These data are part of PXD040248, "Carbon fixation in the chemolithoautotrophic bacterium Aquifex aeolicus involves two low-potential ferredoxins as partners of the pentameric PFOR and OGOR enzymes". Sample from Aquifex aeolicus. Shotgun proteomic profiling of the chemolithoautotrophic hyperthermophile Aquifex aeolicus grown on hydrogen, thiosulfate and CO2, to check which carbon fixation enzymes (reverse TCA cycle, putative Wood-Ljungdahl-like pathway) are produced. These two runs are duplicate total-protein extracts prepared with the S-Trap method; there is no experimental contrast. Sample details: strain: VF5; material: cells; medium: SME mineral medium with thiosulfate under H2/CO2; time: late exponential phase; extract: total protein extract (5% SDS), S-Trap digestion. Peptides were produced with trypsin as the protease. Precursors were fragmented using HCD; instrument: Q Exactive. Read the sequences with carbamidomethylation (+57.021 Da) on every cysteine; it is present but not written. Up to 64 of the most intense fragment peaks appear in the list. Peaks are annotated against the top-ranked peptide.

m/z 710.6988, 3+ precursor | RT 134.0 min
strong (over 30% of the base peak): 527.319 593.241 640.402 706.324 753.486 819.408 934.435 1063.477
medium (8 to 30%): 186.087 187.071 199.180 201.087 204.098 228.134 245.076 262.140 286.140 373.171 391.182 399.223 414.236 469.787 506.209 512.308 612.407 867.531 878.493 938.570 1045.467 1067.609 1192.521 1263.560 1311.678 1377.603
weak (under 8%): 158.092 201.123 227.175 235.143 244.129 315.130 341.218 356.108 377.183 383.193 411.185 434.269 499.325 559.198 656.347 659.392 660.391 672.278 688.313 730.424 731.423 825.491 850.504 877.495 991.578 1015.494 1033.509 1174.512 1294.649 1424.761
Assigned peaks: 640.402 [b6]; 593.241 [y5]; 706.324 [y6]; 527.319 [b5]; 934.435 [y8]; 1063.477 [y9]; 753.486 [b7]; 819.408 [y7]; 1192.521 [y10]; 867.531 [b8]; 1311.678 [b12]; 506.209 [y4]; 938.570 [b9]; 262.140 [y2]; 1263.560 [y11]; 1377.603 [y12]; 228.134 [internal IN]; 414.236 [b4]; 1067.609 [b10]; 391.182 [y3]; 399.223 [internal N(deam)GLI]; 1045.467 [y9-H2O]; 186.087 [internal NA]; 373.171 [y3-H2O]; 199.180 [internal LI-CO]; 201.087 [internal AE]; 286.140 [internal N(deam)GL]; 612.407 [a6]; 469.787 [b9^2]; 245.076 [internal ED]; 227.175 [internal LI]; 1174.512 [y10-H2O]; 656.347 [b12^2]; 201.123 [internal LS]; 315.130 [internal NAE]; 434.269 [b8^2]; 499.325 [a5]; 158.092 [internal NA-CO]; 1424.761 [b13]; 688.313 [y6-H2O]; 244.129 [b2]; 1294.649 [b12-NH3]; 341.218 [internal IIN]; 850.504 [b8-NH3]
Candidate peptides:
  KN(deam)GLIIINAEEDLLSDEDK: 98%
Mods: deamidation on N2
Elemental formula: C91H152N22O36
Calculated mass: 2129.0740 Da
Explained intensity: 88%
Bonds covered: 15 of 18
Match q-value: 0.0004
Protein's organism: Aquifex aeolicus
Measured neutral mass: 2129.075 Da
Order taken from the database: K1-N2, G3-L4, D18-K19